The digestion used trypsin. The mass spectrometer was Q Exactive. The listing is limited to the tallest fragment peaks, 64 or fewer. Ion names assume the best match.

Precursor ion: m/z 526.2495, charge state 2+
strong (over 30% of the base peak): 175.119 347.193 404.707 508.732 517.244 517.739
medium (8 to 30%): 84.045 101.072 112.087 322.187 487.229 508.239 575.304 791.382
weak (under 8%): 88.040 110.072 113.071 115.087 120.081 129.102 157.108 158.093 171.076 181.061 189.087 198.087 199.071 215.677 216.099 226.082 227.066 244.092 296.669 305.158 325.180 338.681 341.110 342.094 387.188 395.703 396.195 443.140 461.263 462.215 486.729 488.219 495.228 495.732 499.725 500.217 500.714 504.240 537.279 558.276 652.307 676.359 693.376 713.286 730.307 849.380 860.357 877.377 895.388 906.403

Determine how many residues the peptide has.
8 amino acid residues.

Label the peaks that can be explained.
{"84.045": "imm(Q-17)", "88.040": "imm(D)", "101.072": "a1", "112.087": "imm(R-17)", "120.081": "imm(F)", "157.108": "y1-18", "158.093": "y1-17", "175.119": "y1", "216.099": "a2", "226.082": "b2-18", "227.066": "b2-17", "244.092": "b2", "296.669": "y4^2+", "305.158": "y2-17", "322.187": "y2", "338.681": "y5-17^2+", "341.110": "b3-18", "342.094": "b3-17", "347.193": "y5^2+", "395.703": "y6-18^2+", "396.195": "y6-17^2+", "404.707": "y6^2+", "443.140": "b4-17", "461.263": "y3-17", "462.215": "y7^2+", "487.229": "internal DTNR", "517.244": "precursor-18^2+", "517.739": "precursor-17^2+", "575.304": "y4-17", "693.376": "y5", "713.286": "b6-17", "730.307": "b6", "791.382": "y6-17", "849.380": "a7", "860.357": "b7-17", "877.377": "b7", "906.403": "y7-17"}

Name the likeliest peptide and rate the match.
  QDDTNRFR	very high

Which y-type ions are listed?
y1, y2, y4, y5, y6 and y7.